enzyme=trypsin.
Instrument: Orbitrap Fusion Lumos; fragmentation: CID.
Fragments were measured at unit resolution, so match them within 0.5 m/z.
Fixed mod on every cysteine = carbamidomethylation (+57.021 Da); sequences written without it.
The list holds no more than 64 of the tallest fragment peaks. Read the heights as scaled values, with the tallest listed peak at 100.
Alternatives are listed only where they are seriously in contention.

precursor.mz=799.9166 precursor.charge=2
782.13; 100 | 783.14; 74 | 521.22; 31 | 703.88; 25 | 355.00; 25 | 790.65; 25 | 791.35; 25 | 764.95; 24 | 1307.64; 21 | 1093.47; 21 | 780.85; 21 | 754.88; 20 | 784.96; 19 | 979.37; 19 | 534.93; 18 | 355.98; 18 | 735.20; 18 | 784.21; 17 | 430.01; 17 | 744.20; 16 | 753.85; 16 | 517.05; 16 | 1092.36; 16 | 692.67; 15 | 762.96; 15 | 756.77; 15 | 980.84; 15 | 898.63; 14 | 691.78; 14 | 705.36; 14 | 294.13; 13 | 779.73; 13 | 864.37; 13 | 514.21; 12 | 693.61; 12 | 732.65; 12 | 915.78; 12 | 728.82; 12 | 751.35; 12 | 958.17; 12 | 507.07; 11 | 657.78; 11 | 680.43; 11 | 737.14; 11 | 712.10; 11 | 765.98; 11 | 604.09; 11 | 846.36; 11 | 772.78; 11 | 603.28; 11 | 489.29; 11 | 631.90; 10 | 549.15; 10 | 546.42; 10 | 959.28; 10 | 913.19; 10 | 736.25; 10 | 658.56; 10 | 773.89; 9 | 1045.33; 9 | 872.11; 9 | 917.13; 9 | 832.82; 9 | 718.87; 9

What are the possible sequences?
YETILDELTNIFK
ID confidence: 99%
Next best: none

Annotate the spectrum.
y4+ at 521.22; precursor-H2O++ at 790.65; y8+ at 979.37; b6+ at 735.20; y9+ at 1092.36; y2+ at 294.13; y7+ at 864.37; b4+ at 507.07; y10++ at 603.28; b6+ isotope at 736.25

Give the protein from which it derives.
AMP deaminase (PIBRA_LOCUS10391, A0A9P0TKY1, Pieris brassicae), residues 744 to 756 (other genes whose proteins hold it: 1).

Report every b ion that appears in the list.
b4 and b6.

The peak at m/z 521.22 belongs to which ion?
Peak m/z 521.22 -> y4+: the last 4 residues (NIFK), charge 1+.

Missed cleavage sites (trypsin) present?
No, none.